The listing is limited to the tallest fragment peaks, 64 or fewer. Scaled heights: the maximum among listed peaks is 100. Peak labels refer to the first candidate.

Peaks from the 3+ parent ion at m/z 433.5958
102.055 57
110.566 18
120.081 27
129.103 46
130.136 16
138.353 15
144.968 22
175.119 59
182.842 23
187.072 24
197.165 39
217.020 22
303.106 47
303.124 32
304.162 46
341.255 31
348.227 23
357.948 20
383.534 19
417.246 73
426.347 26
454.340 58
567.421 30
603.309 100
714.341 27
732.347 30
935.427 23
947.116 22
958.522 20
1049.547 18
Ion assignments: 175.119 is y1, 304.162 is y2, 417.246 is y3, 603.309 is y5, 732.347 is y6, 958.522 is y8, 341.255 is b3, 454.340 is b4, 567.421 is b5, 714.341 is y6-18, 426.347 is a4, 187.072 is int. EG, 102.055 is immonium E
ID: KLVILEGELER
How sure: firm, 99%
Mods: none
Theoretical neutral mass: 1297.7606 Da
Backbone bonds with an ion: 7 of 10
Stretches of unproven order: K1-V3, G7-E8

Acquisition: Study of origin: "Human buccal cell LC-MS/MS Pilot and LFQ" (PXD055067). Sample: Homo sapiens. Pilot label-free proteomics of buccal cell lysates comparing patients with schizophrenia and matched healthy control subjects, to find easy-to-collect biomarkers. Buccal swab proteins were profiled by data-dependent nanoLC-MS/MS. Sample details: material: buccal epithelial cells; clinical group: schizophrenia. enzyme=trypsin. The instrument in this experiment was Q Exactive HF-X; ions were fragmented by HCD.